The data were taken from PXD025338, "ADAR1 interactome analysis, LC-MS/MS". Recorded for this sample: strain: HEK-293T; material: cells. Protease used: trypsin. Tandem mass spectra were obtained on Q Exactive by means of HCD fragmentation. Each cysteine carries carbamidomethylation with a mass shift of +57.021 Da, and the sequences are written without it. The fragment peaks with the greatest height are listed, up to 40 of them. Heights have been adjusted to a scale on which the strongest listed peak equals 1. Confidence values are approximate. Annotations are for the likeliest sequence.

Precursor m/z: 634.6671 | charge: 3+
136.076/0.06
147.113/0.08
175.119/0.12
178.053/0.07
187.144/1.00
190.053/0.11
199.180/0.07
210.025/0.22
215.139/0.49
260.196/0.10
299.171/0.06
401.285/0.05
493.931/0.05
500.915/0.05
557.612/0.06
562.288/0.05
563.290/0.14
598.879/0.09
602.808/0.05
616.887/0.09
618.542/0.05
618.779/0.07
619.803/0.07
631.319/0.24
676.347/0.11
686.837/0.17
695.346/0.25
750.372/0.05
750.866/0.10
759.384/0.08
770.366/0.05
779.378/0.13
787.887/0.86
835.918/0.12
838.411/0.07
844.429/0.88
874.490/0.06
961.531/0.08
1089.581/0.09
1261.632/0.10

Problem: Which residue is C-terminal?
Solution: Arginine (R).

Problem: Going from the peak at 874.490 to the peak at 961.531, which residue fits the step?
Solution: The gap comes to 87.041. The residue that fits is serine (S), residue mass 87.032.

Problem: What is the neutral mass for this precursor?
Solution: From (m/z − 1.00728) × 3 we get 1900.979 Da.

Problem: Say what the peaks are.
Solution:
175.12	y1
187.14	a2
215.14	b2
299.17	int(IGQ)
401.29	y3
563.29	y15³⁺
602.81	y10²⁺
631.32	y11²⁺
686.84	y12-NH3²⁺
695.35	y12²⁺
750.37	y13-H2O²⁺
750.87	y13-NH3²⁺
759.38	y13²⁺
779.38	y14-NH3²⁺
787.89	y14²⁺
835.92	y15-NH3²⁺
844.43	y15²⁺
874.49	y7
961.53	y8
1089.58	y9
1261.63	y11

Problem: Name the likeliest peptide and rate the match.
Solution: TIIGQQGDQSCANKLLR (almost certain, 99%)